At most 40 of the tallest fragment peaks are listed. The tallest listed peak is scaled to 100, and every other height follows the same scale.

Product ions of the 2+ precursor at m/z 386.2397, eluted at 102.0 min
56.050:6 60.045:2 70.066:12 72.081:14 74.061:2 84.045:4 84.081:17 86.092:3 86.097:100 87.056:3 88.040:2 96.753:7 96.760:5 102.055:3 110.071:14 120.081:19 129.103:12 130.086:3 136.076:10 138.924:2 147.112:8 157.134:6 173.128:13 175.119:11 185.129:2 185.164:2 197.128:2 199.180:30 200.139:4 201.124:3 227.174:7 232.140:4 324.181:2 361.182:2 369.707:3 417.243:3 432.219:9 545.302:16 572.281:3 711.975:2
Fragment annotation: 175.119 y1 +R; 232.140 y2 +G; 361.182 y3 +E; 432.219 y4 +A; 545.302 y5 +L; 227.174 b2 +IL; 199.180 a2; 157.134 internal-LA-CO; 185.129 internal-LA; 84.045 immonium E-H2O; 86.097 immonium L/I; 102.055 immonium E
Rank 1: ILLAEGR (leaning); else LLLAEGR (doubtful)
The sequence fits with Ile and with Leu.
Neutral mass: 770.465 Da

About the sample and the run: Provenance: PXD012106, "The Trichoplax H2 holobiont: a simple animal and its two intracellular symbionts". The sample is from Trichoplax sp. H2. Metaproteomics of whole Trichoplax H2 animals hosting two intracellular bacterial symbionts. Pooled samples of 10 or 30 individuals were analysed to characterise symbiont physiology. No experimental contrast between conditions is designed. Recorded for this sample: material: whole animals. Protease: trypsin. Spectra were acquired by HCD fragmentation; the instrument was Q Exactive.